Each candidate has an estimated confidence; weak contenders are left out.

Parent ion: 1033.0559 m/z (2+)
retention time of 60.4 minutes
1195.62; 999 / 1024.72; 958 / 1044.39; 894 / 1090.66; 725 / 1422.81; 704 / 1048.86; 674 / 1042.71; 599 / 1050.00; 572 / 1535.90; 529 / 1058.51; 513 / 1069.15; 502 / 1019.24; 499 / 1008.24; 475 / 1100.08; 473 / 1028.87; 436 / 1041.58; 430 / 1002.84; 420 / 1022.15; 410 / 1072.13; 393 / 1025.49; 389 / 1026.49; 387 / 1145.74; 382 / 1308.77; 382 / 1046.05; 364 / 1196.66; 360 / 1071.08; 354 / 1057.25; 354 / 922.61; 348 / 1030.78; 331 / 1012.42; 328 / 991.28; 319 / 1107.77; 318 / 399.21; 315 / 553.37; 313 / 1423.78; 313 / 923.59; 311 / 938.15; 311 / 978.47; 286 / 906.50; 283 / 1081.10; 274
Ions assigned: 399.21 (b4-H2O+) | 553.37 (y5+) | 906.50 (y9-NH3+) | 1195.62 (y12+) | 1196.66 (y12+ isotope) | 1308.77 (y13+) | 1422.81 (y14+) | 1423.78 (y14+ isotope) | 1535.90 (y15+)
Possible identities:
  LTDSILNLSNASAIVAGFMK, probability 90%
Formula: C91H153N23O29S | Error: +2.3 ppm | Intensity explained: 23% | Bonds covered: 5 of 19 | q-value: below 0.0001 | Organism: Nitrosopumilus maritimus | Order not fixed by the main ion series: L1-I5, S9-V15, A16-K20

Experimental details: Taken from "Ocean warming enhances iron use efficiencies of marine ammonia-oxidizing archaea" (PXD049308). The origin of the sample is Nitrosopumilus maritimus SCM1. The sample: strain: SCM1; material: whole cells; medium: trace metal clean medium with 1 mM ammonia. Protein digestion was performed with trypsin. Instrument | Orbitrap Fusion. Fragments were measured at unit resolution, so match them within 0.5 m/z.